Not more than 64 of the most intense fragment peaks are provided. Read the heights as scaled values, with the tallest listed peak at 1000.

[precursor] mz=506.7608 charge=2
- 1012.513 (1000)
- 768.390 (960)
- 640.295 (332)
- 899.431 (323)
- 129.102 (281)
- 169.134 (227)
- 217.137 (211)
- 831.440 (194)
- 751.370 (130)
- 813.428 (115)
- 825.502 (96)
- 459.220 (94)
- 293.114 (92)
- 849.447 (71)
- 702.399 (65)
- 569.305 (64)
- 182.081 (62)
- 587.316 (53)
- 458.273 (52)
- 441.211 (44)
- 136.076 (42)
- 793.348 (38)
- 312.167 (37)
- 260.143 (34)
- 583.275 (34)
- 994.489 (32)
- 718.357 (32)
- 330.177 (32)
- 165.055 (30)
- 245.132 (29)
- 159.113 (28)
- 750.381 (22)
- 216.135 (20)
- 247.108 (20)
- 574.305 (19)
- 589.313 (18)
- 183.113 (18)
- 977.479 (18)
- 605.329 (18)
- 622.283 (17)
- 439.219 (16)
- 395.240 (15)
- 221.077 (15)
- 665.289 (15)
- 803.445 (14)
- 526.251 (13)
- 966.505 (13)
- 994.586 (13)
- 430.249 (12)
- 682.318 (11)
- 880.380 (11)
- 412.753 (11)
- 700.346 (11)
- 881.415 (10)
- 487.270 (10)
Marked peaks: {"182.081": "y1 +Y", "439.219": "y3 +KE", "526.251": "y4 +S", "583.275": "y5 +G", "640.295": "y6 +G", "768.390": "y7 +K", "899.431": "y8 +M", "245.132": "b2 +LM", "430.249": "b4 +KG", "487.270": "b5 +G", "574.305": "b6 +S", "702.399": "b7 +K", "831.440": "b8 +E", "293.114": "y2-H2O", "622.283": "y6-H2O", "750.381": "y7-H2O", "751.370": "y7-NH3", "881.415": "y8-H2O", "441.211": "y8-H2O^2", "813.428": "b8-H2O", "217.137": "a2", "803.445": "a8", "1012.513": "parent", "216.135": "int SK", "260.143": "int MK", "330.177": "int KGGS", "136.076": "imm. Y"}
Proposed peptide: LMKGGSKEY (60%) or IMKGGSKEY (40%)
I/L variants: identical fragment masses.

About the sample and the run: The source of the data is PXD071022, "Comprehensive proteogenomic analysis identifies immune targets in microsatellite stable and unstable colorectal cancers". The sample material stems from Homo sapiens. The peptides were measured without protease digestion. Instrument of acquisition: Orbitrap Ascend.